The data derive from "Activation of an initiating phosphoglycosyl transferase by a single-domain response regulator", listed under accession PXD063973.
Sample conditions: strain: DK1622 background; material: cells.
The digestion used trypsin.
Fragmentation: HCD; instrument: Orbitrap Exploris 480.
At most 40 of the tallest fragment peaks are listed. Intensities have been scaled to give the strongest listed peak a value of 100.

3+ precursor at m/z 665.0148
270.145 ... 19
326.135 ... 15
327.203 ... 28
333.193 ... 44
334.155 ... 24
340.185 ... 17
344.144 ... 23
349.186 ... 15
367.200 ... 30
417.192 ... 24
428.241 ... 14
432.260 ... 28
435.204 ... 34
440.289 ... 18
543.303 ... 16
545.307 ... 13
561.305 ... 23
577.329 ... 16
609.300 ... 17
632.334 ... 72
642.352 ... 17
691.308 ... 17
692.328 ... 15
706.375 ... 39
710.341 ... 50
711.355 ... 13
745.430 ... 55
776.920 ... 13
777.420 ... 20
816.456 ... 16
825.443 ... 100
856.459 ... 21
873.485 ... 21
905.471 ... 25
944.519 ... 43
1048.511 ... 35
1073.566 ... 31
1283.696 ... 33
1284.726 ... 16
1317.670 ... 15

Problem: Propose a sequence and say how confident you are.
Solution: DVEPPATPLEAQLAEVWK
Probability: 99%

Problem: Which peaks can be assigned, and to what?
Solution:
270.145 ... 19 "internal PAT"
326.135 ... 15 "b3-H2O"
327.203 ... 28 "unassigned"
333.193 ... 44 "y2"
334.155 ... 24 "unassigned"
340.185 ... 17 "internal PLE"
344.144 ... 23 "b3"
349.186 ... 15 "unassigned"
367.200 ... 30 "internal PPAT"
417.192 ... 24 "unassigned"
428.241 ... 14 "y7-H2O++"
432.260 ... 28 "y3"
435.204 ... 34 "unassigned"
440.289 ... 18 "unassigned"
543.303 ... 16 "y4-H2O"
545.307 ... 13 "unassigned"
561.305 ... 23 "y4"
577.329 ... 16 "unassigned"
609.300 ... 17 "unassigned"
632.334 ... 72 "y5"
642.352 ... 17 "y11++"
691.308 ... 17 "unassigned"
692.328 ... 15 "b7-H2O"
706.375 ... 39 "unassigned"
710.341 ... 50 "b7"
711.355 ... 13 "unassigned"
745.430 ... 55 "y6"
776.920 ... 13 "y14++"
777.420 ... 20 "y14++ iso1"
816.456 ... 16 "y15-H2O++"
825.443 ... 100 "y15++"
856.459 ... 21 "y7-NH3"
873.485 ... 21 "y7"
905.471 ... 25 "unassigned"
944.519 ... 43 "y8"
1048.511 ... 35 "unassigned"
1073.566 ... 31 "y9"
1283.696 ... 33 "y11"
1284.726 ... 16 "unassigned"
1317.670 ... 15 "unassigned"

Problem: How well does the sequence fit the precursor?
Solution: The theoretical value, m/z 665.0141, yields a relative error of +1.1 ppm.